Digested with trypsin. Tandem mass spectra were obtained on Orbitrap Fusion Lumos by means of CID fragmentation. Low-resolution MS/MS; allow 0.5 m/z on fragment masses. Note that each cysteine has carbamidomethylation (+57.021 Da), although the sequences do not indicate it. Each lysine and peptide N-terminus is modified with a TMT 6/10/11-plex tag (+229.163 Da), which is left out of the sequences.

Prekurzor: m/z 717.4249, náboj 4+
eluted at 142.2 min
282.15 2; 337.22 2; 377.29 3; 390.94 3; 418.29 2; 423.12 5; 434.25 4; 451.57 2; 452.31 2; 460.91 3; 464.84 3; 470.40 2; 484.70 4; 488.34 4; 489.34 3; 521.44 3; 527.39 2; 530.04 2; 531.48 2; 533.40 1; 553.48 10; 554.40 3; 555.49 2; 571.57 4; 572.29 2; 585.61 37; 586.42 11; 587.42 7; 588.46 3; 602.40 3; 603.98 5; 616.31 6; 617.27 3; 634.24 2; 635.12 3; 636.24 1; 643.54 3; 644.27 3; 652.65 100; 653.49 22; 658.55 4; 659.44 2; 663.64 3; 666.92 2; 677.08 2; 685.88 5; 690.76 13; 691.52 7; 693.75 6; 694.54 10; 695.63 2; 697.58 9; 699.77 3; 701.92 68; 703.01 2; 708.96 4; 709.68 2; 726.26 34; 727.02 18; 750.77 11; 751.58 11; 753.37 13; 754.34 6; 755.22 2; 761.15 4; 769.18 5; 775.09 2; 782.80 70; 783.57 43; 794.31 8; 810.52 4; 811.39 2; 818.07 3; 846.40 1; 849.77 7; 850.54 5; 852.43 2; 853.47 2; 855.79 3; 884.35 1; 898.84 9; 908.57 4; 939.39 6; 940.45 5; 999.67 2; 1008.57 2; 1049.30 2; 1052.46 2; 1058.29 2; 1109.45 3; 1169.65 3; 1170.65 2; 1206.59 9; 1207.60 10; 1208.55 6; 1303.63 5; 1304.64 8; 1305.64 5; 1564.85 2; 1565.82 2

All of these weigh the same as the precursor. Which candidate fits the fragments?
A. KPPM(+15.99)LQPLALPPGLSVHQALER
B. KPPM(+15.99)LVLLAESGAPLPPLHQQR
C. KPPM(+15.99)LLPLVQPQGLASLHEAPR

Answer: A, KPPM(+15.99)LQPLALPPGLSVHQALER.

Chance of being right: 0.99
Ion assignments: 464.84 is b4++, 488.34 is y4, 521.44 is b5++, 585.61 is b6++, 616.31 is y5, 652.65 is y12++, 690.76 is b8++, 708.96 is y13++, 726.26 is b9++, 753.37 is y6, 754.34 is y6 isotope, 782.80 is b10++, 939.39 is y8, 1109.45 is y10, 1169.65 is b6, 1170.65 is b6 isotope, 1206.59 is y11, 1303.63 is y12